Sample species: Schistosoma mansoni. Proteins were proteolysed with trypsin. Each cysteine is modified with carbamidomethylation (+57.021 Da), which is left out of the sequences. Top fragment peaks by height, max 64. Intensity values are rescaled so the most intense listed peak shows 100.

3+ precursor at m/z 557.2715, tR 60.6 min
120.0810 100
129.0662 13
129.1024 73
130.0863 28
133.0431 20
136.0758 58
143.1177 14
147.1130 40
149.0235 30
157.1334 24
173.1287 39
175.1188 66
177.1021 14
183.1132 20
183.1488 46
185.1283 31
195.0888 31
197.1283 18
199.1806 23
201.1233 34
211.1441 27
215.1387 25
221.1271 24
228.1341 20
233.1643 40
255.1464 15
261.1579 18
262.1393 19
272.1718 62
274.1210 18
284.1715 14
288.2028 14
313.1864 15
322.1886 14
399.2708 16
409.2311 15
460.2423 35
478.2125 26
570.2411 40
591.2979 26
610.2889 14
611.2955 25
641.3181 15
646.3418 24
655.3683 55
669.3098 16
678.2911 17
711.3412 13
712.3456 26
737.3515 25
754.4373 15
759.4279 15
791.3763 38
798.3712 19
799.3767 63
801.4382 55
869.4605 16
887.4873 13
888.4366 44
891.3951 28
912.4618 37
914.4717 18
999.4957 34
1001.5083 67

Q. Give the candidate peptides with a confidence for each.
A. GHFNNVSCVVFHPR (0.99)

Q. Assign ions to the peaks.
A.
m/z 175.1188: y(1) +R
m/z 272.1718: y(2) +P
m/z 409.2311: y(3) +H
m/z 655.3683: y(5) +VF
m/z 754.4373: y(6) +V
m/z 914.4717: y(7) +C
m/z 1001.5083: y(8) +S
m/z 195.0888: b(2) +GH
m/z 570.2411: b(5) +FNN
m/z 669.3098: b(6) +V
m/z 255.1464: y(2)-NH3
m/z 798.3712: y(13)-NH3^2+
m/z 641.3181: a(6)
m/z 120.0810: immonium F
m/z 133.0431: immonium C(cam)

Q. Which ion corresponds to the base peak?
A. The ion at m/z 120.0810 is immonium F, corresponding to the immonium ion of phenylalanine.

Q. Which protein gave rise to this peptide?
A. Coatomer subunit alpha (A0A5K4F234), residues 268 to 281.

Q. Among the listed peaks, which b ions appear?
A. b2, b5 and b6.

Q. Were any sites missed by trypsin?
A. Count: 0.